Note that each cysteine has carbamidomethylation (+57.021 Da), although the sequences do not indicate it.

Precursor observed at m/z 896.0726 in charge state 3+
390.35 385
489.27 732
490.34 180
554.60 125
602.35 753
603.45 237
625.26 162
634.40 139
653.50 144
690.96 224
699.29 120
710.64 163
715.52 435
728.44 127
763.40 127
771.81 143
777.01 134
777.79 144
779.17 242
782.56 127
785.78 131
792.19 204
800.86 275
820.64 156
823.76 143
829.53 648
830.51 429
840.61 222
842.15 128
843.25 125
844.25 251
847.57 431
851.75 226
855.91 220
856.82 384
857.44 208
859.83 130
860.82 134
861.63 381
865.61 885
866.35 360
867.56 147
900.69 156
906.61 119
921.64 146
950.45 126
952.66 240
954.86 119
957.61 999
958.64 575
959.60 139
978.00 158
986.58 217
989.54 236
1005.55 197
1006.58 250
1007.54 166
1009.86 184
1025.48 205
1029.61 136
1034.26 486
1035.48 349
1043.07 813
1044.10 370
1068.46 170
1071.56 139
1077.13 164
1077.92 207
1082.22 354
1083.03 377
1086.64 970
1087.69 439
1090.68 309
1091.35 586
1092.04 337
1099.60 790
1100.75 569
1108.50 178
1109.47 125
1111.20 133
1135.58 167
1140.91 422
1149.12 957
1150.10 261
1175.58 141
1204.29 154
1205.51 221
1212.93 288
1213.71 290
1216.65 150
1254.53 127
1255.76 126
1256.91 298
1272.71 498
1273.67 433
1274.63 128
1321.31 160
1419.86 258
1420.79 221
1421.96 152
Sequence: CCKQSDINTCFGEEGANLIVQSR
P(correct): 0.99
Modifications: only the fixed ones; Calculated monoisotopic mass: 2685.1945 Da; Precursor error: +0.5 ppm; From protein: Albumin (ALB, P19121); Order taken from the database: C1-C10, G12-E13, Q21-R23
Fragment assignments: {"957.61": "y9", "1086.64": "y10", "1149.12": "b20++", "865.61": "b14++", "1043.07": "b18++", "1099.60": "b19++", "602.35": "y5", "489.27": "y4", "829.53": "y7", "958.64": "y9 13C", "1272.71": "y12", "1087.69": "y10 13C", "715.52": "y6", "1273.67": "y12 13C", "830.51": "y7 13C", "390.35": "y3", "1090.68": "b19-H2O++", "800.86": "b13++", "1419.86": "y13", "603.45": "y5 13C", "1420.79": "y13 13C", "986.58": "b17++", "490.34": "y4 13C", "710.64": "y13++", "900.69": "y8", "634.40": "b10++"}

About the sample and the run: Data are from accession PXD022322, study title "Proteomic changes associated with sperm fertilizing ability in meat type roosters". organism=Gallus gallus. Conditions of this sample: material: spermatozoa. For digestion, trypsin was used. Instrument = LTQ Orbitrap Velos. Fragment tolerance: 0.5 m/z.